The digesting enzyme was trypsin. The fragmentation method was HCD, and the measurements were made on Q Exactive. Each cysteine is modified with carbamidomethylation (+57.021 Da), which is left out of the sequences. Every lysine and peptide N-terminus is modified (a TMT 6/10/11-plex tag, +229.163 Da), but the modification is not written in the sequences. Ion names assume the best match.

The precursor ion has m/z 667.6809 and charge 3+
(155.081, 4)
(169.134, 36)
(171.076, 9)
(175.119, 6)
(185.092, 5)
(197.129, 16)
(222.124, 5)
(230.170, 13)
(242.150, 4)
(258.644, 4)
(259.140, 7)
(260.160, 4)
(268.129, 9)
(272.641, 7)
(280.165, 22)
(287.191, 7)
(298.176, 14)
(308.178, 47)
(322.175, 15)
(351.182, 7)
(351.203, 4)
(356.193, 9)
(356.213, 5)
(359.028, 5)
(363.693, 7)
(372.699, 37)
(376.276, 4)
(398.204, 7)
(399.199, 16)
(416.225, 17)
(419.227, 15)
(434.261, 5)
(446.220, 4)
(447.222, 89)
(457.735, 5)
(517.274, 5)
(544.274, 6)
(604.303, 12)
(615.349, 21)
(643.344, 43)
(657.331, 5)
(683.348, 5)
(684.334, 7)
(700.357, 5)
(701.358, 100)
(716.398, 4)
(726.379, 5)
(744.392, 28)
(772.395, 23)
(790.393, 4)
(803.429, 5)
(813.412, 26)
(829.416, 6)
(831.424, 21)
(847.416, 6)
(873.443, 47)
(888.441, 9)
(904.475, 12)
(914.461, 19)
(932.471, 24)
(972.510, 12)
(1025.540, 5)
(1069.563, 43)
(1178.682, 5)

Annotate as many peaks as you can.
internal PV-CO 169.134
y1 175.119
internal PS 185.092
internal PV 197.129
tag ion 230.170
y5 2+ 259.140
internal PVT-H2O 280.165
b1 287.191
internal PVT 298.176
y7 2+ 351.182
y4-NH3 399.199
y4 416.225
a2 419.227
b2 447.222
y5 517.274
b3 544.274
y6 604.303
a4 615.349
b4 643.344
y7-H2O 683.348
y7-NH3 684.334
y7 701.358
a5 716.398
b5-H2O 726.379
b5 744.392
y8 772.395
a6 803.429
b6-H2O 813.412
b6 831.424
y9 873.443
a7 904.475
b7-H2O 914.461
b7 932.471
y10 972.510
y11 1069.563

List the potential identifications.
1. GCPVTSTPVTAPSTPSGR - secure, 99%

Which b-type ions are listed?
b1, b2, b3, b4, b5, b6 and b7.

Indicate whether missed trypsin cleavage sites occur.
No.

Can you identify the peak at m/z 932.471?
Peak at m/z 932.471, assigned b7: the first 7 residues (GCPVTST), charge 1+.

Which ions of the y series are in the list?
y1, y4, y5, y6, y7, y8, y9, y10 and y11.